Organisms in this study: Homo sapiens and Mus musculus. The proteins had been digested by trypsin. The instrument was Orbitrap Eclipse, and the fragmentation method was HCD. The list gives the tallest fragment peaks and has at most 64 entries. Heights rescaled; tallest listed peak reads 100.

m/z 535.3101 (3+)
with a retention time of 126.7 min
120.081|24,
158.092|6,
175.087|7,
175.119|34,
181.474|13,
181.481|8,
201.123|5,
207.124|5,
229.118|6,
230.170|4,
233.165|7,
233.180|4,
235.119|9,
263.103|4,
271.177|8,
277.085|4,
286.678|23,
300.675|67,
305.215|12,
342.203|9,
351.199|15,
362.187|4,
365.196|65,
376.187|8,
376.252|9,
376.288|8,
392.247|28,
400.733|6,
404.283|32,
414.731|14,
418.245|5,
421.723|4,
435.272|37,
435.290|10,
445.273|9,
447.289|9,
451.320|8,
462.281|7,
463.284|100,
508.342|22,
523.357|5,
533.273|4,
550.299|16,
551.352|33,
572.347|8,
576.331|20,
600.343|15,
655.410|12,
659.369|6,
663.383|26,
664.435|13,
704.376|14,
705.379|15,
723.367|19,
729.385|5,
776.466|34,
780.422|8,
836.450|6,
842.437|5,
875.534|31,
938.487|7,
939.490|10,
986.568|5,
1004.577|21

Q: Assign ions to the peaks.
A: 175.12 = y1 +R, 435.27 = y3 +FI, 550.30 = y4 +D, 663.38 = y5 +L, 776.47 = y6 +I, 875.53 = y7 +V, 1004.58 = y8 +E, 392.25 = b1 +[TMTpro]-S, 463.28 = b2 +A, 600.34 = b3 +H, 300.68 = b3^2, 729.39 = b4 +E, 365.20 = b4^2, 414.73 = b5^2 +V, 158.09 = y1-NH3, 271.18 = y2-NH3, 418.25 = y3-NH3, 533.27 = y4-NH3, 986.57 = y8-H2O, 445.27 = b2-H2O, 435.29 = a2, 572.35 = a3, 201.12 = internal EV-CO, 229.12 = internal EV, 263.10 = internal DF, 342.20 = internal EVI, 376.19 = internal LDF, 120.08 = imm. F, 305.22 = tag ion

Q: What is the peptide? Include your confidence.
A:
- [TMTpro]-SAHEVILDFIR (99%)

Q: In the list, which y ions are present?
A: y1, y3, y4, y5, y6, y7 and y8.

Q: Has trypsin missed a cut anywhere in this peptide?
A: No, none.

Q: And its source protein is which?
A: Protein spire homolog 1 (Spire1, Q52KF3, Mus musculus), residues 178 to 188.